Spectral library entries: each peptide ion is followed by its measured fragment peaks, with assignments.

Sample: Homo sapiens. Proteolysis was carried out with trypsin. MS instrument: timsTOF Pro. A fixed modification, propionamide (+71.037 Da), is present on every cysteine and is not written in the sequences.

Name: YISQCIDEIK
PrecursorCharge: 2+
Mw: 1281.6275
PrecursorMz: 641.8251
mz_array: [217.141,245.132,249.161,277.156,316.164,317.221,325.224,357.186,358.164,364.191,371.233,390.148,398.203,403.163,460.236,474.240,481.229,490.270,504.266,505.223,514.197,519.236,532.214,537.305,540.264,542.814,548.269,561.273,575.355,582.287,592.306,600.241,615.273,617.351,619.253,619.295,624.334,635.299,645.293,646.275,663.298,697.340,707.337,708.323,719.365,724.407,729.290,731.337,735.361,747.295,748.381,770.385,776.384,779.353,780.386,791.396,794.337,796.497,809.380,812.423,822.391,832.383,833.433,838.455,860.381,866.433,901.423,901.445,902.433,905.370,909.463,919.460,919.482,921.458,923.377,924.378,924.555,953.438,968.474,971.467,977.480,988.465,991.458,1002.449,1006.486,1021.439,1021.500,1036.461,1038.506,1058.568,1119.577,1129.559,1137.556,1168.508,1217.625,1238.643,1254.566,1265.619,1282.598,1282.678]
intensity_array: [0.034,0.019,0.061,0.053,0.016,0.015,0.012,0.012,0.025,0.022,0.014,0.025,0.026,0.033,0.015,0.022,0.013,0.016,0.083,0.013,0.048,0.017,0.040,0.015,0.023,0.014,0.056,0.015,0.022,0.015,0.013,0.015,0.017,0.070,0.022,0.013,0.061,0.021,0.023,0.012,0.057,0.022,0.013,0.016,0.022,0.018,0.026,0.015,0.013,0.088,0.020,0.021,0.014,0.027,0.016,0.173,0.154,0.027,0.028,0.013,0.012,0.018,0.024,0.014,0.052,0.015,0.015,0.017,0.065,0.018,0.014,0.048,0.012,0.014,0.035,0.087,0.018,0.033,0.019,0.031,0.025,0.036,0.014,0.025,0.859,0.013,0.038,0.123,0.015,0.014,0.085,0.037,0.019,0.038,0.060,0.027,0.017,0.030,0.073,1.000]
label: [null,null,"a2","b2",null,null,null,null,"int IDE","b3","y3-18","int SQC",null,null,"y7^2","b4-18",null,null,"y4",null,null,null,null,null,null,null,null,null,null,null,null,null,null,"y5",null,null,null,null,null,null,null,null,null,null,null,null,null,null,null,null,null,null,null,null,null,"y6",null,null,null,null,null,null,null,null,null,null,null,"y7-18","y7-17",null,null,"y7",null,null,null,null,null,null,null,null,null,"y8-18",null,null,"y8",null,null,null,null,null,"y9",null,null,null,null,null,null,null,null,null]
Conf.: very high